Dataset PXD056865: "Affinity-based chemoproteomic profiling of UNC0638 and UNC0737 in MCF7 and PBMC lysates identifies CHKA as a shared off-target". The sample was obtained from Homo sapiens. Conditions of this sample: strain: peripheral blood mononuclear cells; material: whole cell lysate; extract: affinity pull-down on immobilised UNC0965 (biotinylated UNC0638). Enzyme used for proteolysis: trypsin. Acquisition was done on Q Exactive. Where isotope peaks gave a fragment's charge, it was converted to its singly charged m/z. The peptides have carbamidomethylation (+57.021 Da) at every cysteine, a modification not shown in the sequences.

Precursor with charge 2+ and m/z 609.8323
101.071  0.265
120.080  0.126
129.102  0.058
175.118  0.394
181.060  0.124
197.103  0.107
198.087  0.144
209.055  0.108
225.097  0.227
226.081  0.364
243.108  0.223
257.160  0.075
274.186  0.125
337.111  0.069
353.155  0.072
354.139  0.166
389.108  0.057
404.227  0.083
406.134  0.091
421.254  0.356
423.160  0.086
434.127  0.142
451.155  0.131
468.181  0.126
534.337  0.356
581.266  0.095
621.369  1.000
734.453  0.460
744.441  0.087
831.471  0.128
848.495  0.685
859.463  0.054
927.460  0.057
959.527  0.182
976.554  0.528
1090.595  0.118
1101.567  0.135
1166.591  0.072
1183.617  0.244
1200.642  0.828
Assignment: QNQNLSLFVR
Match confidence: 0.99
Alternatives: nothing close
PTMs: none
Mass error: -1.3 ppm
Bond coverage: 9 of 9
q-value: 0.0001
From protein: Sterile alpha motif domain-containing protein 9-like (SAMD9L, Q8IVG5)
Residues: 335-344
Taxon: Homo sapiens
Order not shown by the fragments: none
Fragment assignments:
| m/z | ion |
|---|---|
| 621.369 | y5 |
| 848.495 | y7 |
| 976.554 | y8 |
| 734.453 | y6 |
| 175.118 | y1 |
| 226.081 | b2-NH3 |
| 421.254 | y3 |
| 534.337 | y4 |
| 101.071 | a1 |
| 225.097 | b2-H2O |
| 243.108 | b2 |
| 959.527 | y8-NH3 |
| 354.139 | b3-NH3 |
| 831.471 | y7-NH3 |
| 468.181 | b4-NH3 |
| 120.080 | Imm-F |
| 274.186 | y2 |
| 1090.595 | y9 |
| 581.266 | b5-NH3 |
| 404.227 | y3-NH3 |
| 257.160 | y2-NH3 |
| 353.155 | b3-H2O |
| 927.460 | b8-H2O |